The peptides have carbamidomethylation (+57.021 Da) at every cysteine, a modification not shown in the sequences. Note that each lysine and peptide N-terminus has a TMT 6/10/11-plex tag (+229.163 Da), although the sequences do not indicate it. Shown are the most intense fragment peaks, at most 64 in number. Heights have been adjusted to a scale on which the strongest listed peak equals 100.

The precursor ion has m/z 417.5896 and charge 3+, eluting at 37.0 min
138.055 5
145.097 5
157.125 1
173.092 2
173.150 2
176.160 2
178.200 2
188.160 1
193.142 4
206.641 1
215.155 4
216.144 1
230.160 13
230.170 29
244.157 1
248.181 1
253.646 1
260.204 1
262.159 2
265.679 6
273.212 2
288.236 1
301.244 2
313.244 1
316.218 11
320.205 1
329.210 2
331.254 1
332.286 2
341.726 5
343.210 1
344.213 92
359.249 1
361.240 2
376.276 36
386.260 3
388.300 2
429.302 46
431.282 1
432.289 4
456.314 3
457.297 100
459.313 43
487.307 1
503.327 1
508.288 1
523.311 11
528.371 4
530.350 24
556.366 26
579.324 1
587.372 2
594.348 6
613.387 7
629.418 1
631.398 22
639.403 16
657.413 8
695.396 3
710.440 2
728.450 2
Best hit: NIVTAM[+15.9949]K [secure]
PTMs: oxidation on M6
Backbone bonds with an ion: 6 of 6
Protein: Flavin reductase (NADPH) (Blvrb, Q923D2)
Residues the ladder does not order: none
Marked peaks:
138.055 5 ?
145.097 5 int. TA-CO
157.125 1 ?
173.092 2 int. TA
173.150 2 ?
176.160 2 ?
178.200 2 ?
188.160 1 ?
193.142 4 ?
206.641 1 ?
215.155 4 ?
216.144 1 ?
230.160 13 y2-CH4SO++
230.170 29 intact tag
244.157 1 ?
248.181 1 ?
253.646 1 y2-NH3++
260.204 1 ?
262.159 2 y2++
265.679 6 ?
273.212 2 ?
288.236 1 ?
301.244 2 ?
313.244 1 ?
316.218 11 a1+
320.205 1 ?
329.210 2 ?
331.254 1 ?
332.286 2 ?
341.726 5 ?
343.210 1 ?
344.213 92 b1+
359.249 1 y1-NH3+
361.240 2 ?
376.276 36 y1+
386.260 3 ?
388.300 2 ?
429.302 46 a2+
431.282 1 ?
432.289 4 ?
456.314 3 ?
457.297 100 b2+
459.313 43 y2-CH4SO+
487.307 1 ?
503.327 1 ?
508.288 1 ?
523.311 11 y2+
528.371 4 a3+
530.350 24 y3-CH4SO+
556.366 26 b3+
579.324 1 ?
587.372 2 ?
594.348 6 y3+
613.387 7 ?
629.418 1 a4+
631.398 22 y4-CH4SO+
639.403 16 b4-H2O+
657.413 8 b4+
695.396 3 y4+
710.440 2 b5-H2O+
728.450 2 b5+

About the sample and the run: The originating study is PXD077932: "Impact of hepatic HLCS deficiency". Species: Mus musculus. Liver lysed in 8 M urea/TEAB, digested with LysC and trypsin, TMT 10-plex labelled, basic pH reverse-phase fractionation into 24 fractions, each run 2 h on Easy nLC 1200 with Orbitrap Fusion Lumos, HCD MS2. Digested with trypsin. MS2 spectra: HCD, acquired on Orbitrap Fusion Lumos.